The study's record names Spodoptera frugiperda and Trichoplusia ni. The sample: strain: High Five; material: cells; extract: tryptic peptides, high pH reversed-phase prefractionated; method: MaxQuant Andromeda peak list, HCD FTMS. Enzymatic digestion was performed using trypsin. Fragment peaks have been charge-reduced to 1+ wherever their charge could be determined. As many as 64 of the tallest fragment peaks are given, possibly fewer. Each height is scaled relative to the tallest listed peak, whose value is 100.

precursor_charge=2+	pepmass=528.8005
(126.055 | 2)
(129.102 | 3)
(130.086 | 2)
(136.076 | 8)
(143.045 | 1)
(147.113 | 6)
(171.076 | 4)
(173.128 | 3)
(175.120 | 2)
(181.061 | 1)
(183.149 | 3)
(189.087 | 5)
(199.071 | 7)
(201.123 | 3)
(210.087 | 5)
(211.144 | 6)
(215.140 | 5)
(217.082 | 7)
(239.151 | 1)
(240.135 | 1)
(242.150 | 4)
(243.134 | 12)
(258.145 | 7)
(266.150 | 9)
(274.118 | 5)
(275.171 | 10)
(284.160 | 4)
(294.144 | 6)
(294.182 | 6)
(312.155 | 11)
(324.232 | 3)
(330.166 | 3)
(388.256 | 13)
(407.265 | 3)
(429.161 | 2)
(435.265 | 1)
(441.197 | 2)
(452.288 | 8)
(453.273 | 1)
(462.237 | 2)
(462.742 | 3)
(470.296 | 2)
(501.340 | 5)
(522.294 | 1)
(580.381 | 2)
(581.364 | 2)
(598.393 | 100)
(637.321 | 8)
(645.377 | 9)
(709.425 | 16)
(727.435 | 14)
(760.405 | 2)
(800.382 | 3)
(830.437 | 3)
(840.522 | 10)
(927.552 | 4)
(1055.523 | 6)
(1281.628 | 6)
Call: ESLEPLLQK 99%
Monoisotopic mass: 1055.5863 Da
Precursor mass error: +0.2 ppm
Cleavages seen: 8 of 8
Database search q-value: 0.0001
Neutral mass: 1055.586 Da
Order not fixed by the main ion series: none
Matched peaks: y_1-H2O 129.102; y_1-NH3 130.086; y_1 147.113; int(SL-CO) 173.128; int(PL-CO) 183.149; a_2 189.087; b_2-H2O 199.071; int(SL) 201.123; int(PL) 211.144; int(LE-CO) 215.140; b_2 217.082; int(LQ) 242.150; int(LE) 243.134; y_2-NH3 258.145; y_2 275.171; b_3-H2O 312.155; b_3 330.166; y_3 388.256; b_4-H2O 441.197; int(PLLQ) 452.288; int(LEPL) 453.273; y_4 501.340; y_5-NH3 581.364; y_5 598.393; y_6-H2O 709.425; y_6 727.435; y_7 840.522; y_8 927.552